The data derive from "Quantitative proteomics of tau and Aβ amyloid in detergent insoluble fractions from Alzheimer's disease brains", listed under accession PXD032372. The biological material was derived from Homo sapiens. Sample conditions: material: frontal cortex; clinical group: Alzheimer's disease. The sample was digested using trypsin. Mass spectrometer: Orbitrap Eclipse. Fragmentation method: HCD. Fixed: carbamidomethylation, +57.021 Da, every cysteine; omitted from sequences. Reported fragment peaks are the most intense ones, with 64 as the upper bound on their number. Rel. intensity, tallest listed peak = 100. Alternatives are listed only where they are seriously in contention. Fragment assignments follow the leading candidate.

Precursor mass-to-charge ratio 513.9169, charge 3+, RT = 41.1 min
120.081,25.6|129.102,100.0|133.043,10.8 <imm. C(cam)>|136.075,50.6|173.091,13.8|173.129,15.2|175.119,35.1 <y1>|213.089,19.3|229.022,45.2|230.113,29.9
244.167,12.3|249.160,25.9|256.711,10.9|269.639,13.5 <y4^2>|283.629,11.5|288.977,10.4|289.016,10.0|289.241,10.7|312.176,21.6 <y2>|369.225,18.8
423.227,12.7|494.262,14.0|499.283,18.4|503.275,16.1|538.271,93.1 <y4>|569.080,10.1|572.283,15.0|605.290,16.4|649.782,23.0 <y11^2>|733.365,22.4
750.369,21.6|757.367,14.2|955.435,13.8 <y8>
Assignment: KLPDMGCSLPEHR
Confidence: fairly confident, 90%
Formula: C64H106N20O20S2 | Calculated monoisotopic mass: 1538.7334 Da | Cleavages seen: 5 of 12 | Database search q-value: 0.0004 | Species: Homo sapiens | Neutral mass: 1538.729 Da